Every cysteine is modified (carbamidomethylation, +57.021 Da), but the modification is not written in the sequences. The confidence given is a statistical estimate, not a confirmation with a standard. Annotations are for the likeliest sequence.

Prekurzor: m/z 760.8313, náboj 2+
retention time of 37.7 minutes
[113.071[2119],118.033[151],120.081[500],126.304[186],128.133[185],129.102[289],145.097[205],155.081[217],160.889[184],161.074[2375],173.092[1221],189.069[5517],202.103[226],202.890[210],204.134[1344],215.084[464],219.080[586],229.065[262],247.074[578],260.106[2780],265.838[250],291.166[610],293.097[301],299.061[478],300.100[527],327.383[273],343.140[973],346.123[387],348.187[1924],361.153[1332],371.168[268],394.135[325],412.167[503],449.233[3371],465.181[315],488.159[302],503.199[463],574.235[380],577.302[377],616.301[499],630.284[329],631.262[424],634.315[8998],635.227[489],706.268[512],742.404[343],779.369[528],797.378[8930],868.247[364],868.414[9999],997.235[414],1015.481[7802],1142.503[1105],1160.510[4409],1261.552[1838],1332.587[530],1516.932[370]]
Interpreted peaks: 204.134 y2 +GK; 291.166 y3 +S; 348.187 y4 +G; 449.233 y5 +T; 634.315 y7 +GQ; 797.378 y8 +Y; 868.414 y9 +A; 1015.481 y10 +F; 129.102 y1-H2O; 616.301 y7-H2O; 779.369 y8-H2O; 488.159 b4-H2O; 635.227 b5-H2O; 706.268 b6-H2O; 145.097 int(AT-CO); 155.081 int(AT-H2O); 173.092 int(AT); 120.081 imm. F
Proposed peptide: [+42.0106]-MATCFAYGQTGSGK (prob. 0.99)
Theoretical neutral mass: 1519.6436 Da | Precursor error: +3.0 ppm | Intensity explained: 59% | Bond coverage: 8 of 13 | Precursor neutral mass: 1519.648 Da | Stretches of unproven order: M1-C4, G8-Q9, G13-K14

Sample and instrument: Sample organism: Homo sapiens. Ion dissociation was performed by HCD.